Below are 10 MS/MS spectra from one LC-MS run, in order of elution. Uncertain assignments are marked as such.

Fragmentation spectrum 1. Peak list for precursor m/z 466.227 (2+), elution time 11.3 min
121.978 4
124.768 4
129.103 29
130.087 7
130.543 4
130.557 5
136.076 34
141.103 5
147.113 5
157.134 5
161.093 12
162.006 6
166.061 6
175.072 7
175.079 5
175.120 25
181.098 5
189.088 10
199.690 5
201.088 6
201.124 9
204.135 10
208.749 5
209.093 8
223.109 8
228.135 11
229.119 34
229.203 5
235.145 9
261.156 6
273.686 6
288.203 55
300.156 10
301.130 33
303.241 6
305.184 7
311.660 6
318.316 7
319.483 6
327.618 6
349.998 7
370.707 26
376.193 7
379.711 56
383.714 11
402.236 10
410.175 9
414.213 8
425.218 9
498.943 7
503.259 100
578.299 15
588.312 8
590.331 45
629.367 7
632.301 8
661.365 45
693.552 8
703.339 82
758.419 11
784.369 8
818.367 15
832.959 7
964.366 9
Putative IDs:
* IDAEPSGSR [0.90]
Share of listed intensity explained: 30% | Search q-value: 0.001
Peak labels:
175.120,y1
201.124,a2
229.119,b2
300.156,b3
503.259,y5
632.301,y6
703.339,y7
818.367,y8

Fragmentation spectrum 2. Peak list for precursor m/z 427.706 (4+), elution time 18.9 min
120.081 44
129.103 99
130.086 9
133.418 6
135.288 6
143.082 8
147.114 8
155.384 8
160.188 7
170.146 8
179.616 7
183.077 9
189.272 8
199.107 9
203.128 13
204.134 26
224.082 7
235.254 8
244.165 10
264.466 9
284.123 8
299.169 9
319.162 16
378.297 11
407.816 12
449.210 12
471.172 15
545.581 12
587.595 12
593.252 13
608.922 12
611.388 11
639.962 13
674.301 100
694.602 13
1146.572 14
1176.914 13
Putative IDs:
* M(ox)TRPDAAFKPEEDGK [0.90]
Share of listed intensity explained: 54% | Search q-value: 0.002
Peak labels:
120.081,imm F
129.103,y1-H2O
130.086,y1-NH3
147.114,y1
204.134,y2
284.123,internal PDA
319.162,y3
471.172,internal PEED
674.301,y6

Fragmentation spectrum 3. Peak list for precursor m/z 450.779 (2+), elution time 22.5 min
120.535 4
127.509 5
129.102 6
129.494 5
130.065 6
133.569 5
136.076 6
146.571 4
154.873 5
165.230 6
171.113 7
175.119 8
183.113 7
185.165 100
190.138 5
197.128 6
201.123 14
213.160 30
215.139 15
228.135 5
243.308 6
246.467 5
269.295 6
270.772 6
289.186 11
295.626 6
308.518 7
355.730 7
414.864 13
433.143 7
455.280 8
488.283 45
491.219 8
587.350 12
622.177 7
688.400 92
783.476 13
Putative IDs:
* VLTVAQAAK [0.80]
Peak labels:
129.102,y1-H2O
171.113,internal VA
185.165,a2
197.128,internal LT-H2O
201.123,y2-NH3
213.160,b2
215.139,internal LT
289.186,y3
488.283,y5
587.350,y6
688.400,y7
783.476,y8-H2O

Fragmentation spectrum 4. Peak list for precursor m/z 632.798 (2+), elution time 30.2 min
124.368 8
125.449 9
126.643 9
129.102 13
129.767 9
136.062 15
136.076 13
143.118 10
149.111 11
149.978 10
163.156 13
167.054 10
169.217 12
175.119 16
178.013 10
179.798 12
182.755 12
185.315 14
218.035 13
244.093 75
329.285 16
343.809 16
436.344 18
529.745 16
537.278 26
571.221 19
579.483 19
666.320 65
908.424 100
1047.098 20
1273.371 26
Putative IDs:
* GADLGNAEAQYR [0.90]
Share of listed intensity explained: 46% | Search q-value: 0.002
Peak labels:
136.076,imm Y
175.119,y1
244.093,b3
537.278,y4
666.320,y5
908.424,y8

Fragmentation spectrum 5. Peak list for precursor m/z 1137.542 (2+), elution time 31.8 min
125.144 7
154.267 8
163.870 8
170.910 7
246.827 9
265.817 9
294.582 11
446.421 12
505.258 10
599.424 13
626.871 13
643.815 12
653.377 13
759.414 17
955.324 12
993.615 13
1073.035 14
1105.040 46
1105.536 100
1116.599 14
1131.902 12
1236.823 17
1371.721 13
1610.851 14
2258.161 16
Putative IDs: no peptide assigned

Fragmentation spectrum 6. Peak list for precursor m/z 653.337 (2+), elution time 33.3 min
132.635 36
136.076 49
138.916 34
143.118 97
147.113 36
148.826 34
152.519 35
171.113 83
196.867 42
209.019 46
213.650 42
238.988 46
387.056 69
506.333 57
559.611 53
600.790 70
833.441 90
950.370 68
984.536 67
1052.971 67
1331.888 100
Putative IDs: none found

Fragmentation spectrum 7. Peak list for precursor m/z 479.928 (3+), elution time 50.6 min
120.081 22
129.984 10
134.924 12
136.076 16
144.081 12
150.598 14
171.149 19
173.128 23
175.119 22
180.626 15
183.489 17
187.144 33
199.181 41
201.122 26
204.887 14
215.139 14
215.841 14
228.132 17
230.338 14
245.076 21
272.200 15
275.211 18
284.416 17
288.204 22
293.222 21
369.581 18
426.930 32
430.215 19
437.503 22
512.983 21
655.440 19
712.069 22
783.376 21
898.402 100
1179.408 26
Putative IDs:
* VTLLLDEDNHIR [0.85]
Share of listed intensity explained: 28% | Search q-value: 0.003
Peak labels:
173.128,a2
175.119,y1
201.122,b2
288.204,y2
783.376,y6
898.402,y7

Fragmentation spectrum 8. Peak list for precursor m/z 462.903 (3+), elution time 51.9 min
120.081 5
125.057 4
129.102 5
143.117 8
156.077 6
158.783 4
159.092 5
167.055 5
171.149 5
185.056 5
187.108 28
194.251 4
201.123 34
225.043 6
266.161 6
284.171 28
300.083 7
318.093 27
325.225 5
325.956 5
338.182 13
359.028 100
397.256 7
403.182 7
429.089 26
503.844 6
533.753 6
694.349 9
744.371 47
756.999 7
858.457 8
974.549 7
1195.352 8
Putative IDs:
* VDSDLITMDIHK [0.85]
Share of listed intensity explained: 35% | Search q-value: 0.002
Peak labels:
129.102,y1-H2O
187.108,a2
266.161,y2-H2O
284.171,y2
300.083,internal DSD-H2O
318.093,internal DSD
397.256,y3
744.371,b7

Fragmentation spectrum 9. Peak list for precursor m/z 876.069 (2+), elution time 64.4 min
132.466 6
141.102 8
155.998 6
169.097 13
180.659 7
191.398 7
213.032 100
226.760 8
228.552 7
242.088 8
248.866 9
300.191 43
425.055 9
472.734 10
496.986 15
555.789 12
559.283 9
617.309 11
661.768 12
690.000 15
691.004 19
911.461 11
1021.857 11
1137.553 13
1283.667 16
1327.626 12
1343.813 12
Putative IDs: unassigned

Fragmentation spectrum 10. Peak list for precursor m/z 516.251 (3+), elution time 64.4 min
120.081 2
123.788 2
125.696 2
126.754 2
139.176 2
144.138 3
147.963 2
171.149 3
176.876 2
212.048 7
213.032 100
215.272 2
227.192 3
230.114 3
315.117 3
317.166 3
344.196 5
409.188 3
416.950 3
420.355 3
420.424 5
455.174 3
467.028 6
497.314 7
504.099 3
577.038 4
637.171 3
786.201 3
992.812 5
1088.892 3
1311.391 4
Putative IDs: none found

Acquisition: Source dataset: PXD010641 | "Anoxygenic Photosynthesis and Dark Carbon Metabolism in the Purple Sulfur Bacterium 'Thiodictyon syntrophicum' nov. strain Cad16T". Species sampled: Candidatus Thiodictyon syntrophicum str. Cad16. Purple sulfur bacterium str. Cad16T cultures were incubated in dialysis bags in the Lake Cadagno chemocline for three months. Samples were taken during day (light) and night (dark) to compare the proteome by label-free quantitative proteomics. Conditions of this sample: strain: Cad16T; genome: GCA_002813775.1; material: cells from in situ dialysis bag culture; medium: autotrophic Pfennig's medium II; setting: Lake Cadagno chemocline, in situ. Proteolysis: trypsin. Mass spectrometer: Q Exactive. Fragmentation method: HCD.